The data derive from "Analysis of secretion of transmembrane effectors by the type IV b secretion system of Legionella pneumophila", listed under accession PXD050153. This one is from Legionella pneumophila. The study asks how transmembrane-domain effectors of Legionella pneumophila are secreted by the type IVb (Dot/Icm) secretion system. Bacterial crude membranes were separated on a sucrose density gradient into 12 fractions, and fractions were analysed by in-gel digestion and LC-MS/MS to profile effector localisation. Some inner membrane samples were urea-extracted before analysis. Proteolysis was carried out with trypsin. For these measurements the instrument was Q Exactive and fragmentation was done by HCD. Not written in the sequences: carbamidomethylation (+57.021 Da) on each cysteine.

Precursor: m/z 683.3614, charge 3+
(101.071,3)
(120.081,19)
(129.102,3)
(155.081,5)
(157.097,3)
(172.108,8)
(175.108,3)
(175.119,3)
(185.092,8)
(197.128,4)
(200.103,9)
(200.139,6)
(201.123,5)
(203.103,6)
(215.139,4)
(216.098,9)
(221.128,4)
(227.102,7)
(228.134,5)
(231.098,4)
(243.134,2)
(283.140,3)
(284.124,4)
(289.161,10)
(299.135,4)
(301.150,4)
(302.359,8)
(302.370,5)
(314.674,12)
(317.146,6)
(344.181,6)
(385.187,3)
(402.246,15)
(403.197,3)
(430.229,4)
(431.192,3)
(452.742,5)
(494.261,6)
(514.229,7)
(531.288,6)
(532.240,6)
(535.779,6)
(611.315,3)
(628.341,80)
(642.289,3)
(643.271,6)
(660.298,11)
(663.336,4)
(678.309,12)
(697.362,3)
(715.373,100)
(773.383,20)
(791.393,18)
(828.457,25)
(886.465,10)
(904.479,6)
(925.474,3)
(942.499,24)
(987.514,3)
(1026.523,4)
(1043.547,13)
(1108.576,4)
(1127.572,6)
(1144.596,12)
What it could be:
#1 QATFTELITTNISPEIGGR [high]
Elemental formula: C89H146N24O31
Precursor mass error: +1.8 ppm
Explained intensity: 88%
Observed mass: 2047.062 Da
Specificity: one end was not made by the enzyme
Residues whose order the peaks leave open: Q1-A2, F4-E6
Fragment ions: y1 175.119, y3 289.161, y4 402.246, y5 531.288, y6 628.341, y6(2+) 314.674, y7 715.373, y8 828.457, y9 942.499, y10 1043.547, y11 1144.596, b2 200.103, b3 301.150, b6 678.309, b7 791.393, b8 904.479, y6-17 611.315, y7-18 697.362, y9-17 925.474, y10-17 1026.523, y11-17 1127.572, b3-18 283.140, b3-17 284.124, b4-17 431.192, b5-17 532.240, b6-18 660.298, b7-18 773.383, b8-18 886.465, b9-18 987.514, a1 101.071, a2 172.108, internal SP-28 157.097, internal TT-28 175.108, internal SP 185.092, internal IT-18 197.128, internal NI-28 200.139, internal IS 201.123, internal TT 203.103, internal IT 215.139, internal TN 216.098, internal PE 227.102, internal NI 228.134, internal TE 231.098, internal EL 243.134, internal TTN-18 299.135, internal TTN 317.146, internal TEL 344.181, internal ITTN 430.229, imm(F) 120.081